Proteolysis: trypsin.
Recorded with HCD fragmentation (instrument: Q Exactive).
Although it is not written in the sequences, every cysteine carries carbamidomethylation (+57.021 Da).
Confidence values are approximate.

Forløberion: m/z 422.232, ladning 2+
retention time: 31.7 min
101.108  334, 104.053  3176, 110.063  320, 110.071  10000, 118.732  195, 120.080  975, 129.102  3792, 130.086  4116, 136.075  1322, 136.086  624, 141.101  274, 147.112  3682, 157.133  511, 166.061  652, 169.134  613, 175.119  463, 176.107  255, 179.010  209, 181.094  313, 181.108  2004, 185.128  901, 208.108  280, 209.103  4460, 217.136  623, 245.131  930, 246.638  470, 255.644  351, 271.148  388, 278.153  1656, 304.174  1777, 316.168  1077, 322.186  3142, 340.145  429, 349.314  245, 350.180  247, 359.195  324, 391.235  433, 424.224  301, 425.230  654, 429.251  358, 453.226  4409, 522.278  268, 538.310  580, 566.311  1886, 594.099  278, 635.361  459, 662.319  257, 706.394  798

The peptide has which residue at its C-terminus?
Lysine, K.

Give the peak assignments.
[(101.11, "immonium K"), (104.05, "immonium M"), (110.07, "immonium H"), (129.10, "y1-H2O"), (130.09, "y1-NH3"), (147.11, "y1"), (157.13, "internal-AI-CO"), (181.11, "a2"), (185.13, "internal-AI"), (209.10, "b2"), (217.14, "internal-IM-CO"), (245.13, "internal-IM"), (278.15, "y2"), (304.17, "b3-H2O"), (316.17, "internal-AIM"), (322.19, "b3"), (391.24, "y3"), (425.23, "a4"), (429.25, "internal-AIML"), (453.23, "b4"), (522.28, "y4"), (566.31, "b5"), (635.36, "y5"), (706.39, "y6")]

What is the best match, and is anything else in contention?
1. HAIMLMK (very strong)

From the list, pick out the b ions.
b2, b3, b4 and b5.

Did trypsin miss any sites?
No, none.

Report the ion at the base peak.
It is immonium H at m/z 110.071: the immonium ion of histidine.

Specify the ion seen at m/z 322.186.
The identity of the m/z 322.186 peak is b3: the first 3 residues (HAI), charge 1+.